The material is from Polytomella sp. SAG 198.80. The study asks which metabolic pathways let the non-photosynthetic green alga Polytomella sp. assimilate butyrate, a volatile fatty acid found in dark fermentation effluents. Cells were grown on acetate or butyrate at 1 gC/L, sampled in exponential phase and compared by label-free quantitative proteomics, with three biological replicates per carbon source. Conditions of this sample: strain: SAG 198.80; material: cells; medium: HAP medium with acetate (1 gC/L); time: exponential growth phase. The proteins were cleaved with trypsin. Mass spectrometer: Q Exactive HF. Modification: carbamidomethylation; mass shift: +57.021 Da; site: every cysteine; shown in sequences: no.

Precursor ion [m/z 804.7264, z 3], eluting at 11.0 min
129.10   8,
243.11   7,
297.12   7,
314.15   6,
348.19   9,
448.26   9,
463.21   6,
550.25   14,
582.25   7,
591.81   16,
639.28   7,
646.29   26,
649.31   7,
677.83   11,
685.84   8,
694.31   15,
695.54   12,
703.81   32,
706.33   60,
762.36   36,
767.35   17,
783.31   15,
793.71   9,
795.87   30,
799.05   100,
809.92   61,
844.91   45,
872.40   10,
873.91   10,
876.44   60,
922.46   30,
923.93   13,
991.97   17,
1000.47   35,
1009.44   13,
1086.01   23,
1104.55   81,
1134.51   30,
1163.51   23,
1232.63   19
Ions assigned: y1-H2O at 129.10; b2 at 243.11; b3-NH3 at 297.12; b3 at 314.15; y3 at 348.19; y4 at 463.21; y5 at 550.25; b10-NH3^2 at 582.25; b11-NH3^2 at 646.29; y6 at 649.31; b12-NH3^2 at 703.81; y7 at 706.33; b14-NH3^2 at 795.87; prec-NH3^3 at 799.05; b15-H2O^2 at 844.91; b16-NH3^2 at 873.91; y9 at 876.44; y18-NH3^2 at 991.97; y11 at 1104.55
First choice: QNAVEKDEEHKDIAVGVSDSNK
Conf.: 0.99
Lower-ranked matches: none close
Elemental formula: C99H162N30O40; Calculated monoisotopic mass: 2411.1565 Da; Precursor error: +0.4 ppm; Bonds covered: 9 of 21; Source protein: C2H2-type domain-containing protein (PPAR00522_LOCUS6609, A0A6U0V2M0); Position in protein: 486-507; Precursor neutral mass: 2411.157 Da; Order taken from the database: Q1-N2, V4-K11, D12-I13, A14-V15, S20-K22